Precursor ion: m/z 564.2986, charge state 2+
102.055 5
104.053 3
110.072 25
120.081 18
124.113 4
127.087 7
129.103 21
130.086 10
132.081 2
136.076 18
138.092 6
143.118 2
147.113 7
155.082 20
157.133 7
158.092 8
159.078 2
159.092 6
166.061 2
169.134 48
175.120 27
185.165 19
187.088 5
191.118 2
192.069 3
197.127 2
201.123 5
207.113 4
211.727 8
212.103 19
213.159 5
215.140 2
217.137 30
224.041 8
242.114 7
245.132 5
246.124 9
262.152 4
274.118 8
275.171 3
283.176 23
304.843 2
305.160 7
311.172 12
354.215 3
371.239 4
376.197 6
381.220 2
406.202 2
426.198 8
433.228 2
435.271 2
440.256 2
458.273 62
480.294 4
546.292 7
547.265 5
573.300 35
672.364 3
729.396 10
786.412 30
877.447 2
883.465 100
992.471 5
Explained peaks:
  104.053 immonium M
  127.087 internal-PG-CO
  155.082 internal-PG
  158.092 y1-NH3
  169.134 internal-PV-CO
  175.120 y1
  197.127 internal-PV
  212.103 internal-PGG
  217.137 a2
  245.132 b2
  311.172 internal-PGGV
  354.215 y3-NH3
  371.239 y3
  426.198 internal-PGGVN[Deamidated]
  433.228 y9-H2O^2+
  440.256 y4-H2O
  458.273 y4
  573.300 y5
  672.364 y6
  729.396 y7
  786.412 y8
  883.465 y9
ID: LMPGGVN[Deamidated]SPVR
Certainty: 0.99
Alternatives: none
Mods: deamidation on N7 | Formula: C48H82N14O15S | Theoretical neutral mass: 1126.5805 Da | Precursor error: +1.9 ppm | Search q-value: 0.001 | From protein: Glutamate-1-semialdehyde 2,1-aminomutase (hemL, P30949) | Residues: 17-27 | Species: Bacillus subtilis | Observed mass: 1126.583 Da

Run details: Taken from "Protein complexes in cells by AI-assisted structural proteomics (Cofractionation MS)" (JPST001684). The biological source of the sample is Bacillus subtilis subsp. subtilis str. 168. Experimental condition: strain: 168. The peptides come from proteins digested with trypsin. Measured on Q Exactive.